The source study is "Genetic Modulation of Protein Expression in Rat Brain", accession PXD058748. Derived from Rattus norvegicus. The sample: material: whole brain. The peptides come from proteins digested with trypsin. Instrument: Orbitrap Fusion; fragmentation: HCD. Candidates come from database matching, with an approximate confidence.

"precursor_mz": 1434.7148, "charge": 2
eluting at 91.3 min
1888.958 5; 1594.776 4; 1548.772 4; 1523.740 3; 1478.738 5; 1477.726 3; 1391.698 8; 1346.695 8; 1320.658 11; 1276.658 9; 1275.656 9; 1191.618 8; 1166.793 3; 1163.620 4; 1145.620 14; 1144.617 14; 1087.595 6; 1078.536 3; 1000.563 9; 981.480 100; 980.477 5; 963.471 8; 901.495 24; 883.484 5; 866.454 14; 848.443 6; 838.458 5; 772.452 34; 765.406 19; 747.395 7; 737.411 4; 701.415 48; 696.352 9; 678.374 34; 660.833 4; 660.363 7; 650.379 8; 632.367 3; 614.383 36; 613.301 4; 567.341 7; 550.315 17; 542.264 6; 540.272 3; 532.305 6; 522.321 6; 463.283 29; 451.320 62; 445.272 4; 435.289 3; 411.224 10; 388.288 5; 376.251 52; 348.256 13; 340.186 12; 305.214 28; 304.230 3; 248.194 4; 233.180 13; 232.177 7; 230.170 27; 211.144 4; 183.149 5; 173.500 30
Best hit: (tmtpro)-ASSQSTDPLEAMAMGSVEASYK(tmtpro) (prob. 99%)
Monoisotopic mass: 2867.4178 Da
Precursor mass error: -1.0 ppm
Share of listed intensity explained: 85%
Residues whose order the peaks leave open: none
Peak identities:
451.320,y1
614.383,y2
701.415,y3
772.452,y4
901.495,y5
1000.563,y6
1087.595,y7
1144.617,y8
1275.656,y9
1346.695,y10
1477.726,y11
1548.772,y12
376.251,b1
463.283,b2
550.315,b3
678.374,b4
765.406,b5
866.454,b6
981.480,b7
1078.536,b8
1191.618,b9
1320.658,b10
1391.698,b11
883.484,y5-H2O
445.272,b2-H2O
532.305,b3-H2O
660.363,b4-H2O
747.395,b5-H2O
848.443,b6-H2O
963.471,b7-H2O
348.256,a1
435.289,a2
522.321,a3
650.379,a4
737.411,a5
838.458,a6
1163.620,a9
183.149,internal-PL-CO
211.144,internal-PL
340.186,internal-PLE
411.224,internal-PLEA
542.264,internal-PLEAM
613.301,internal-PLEAMA
305.214,whole tag
1145.620,y8 isotope
1276.658,y9 isotope
1478.738,y11 isotope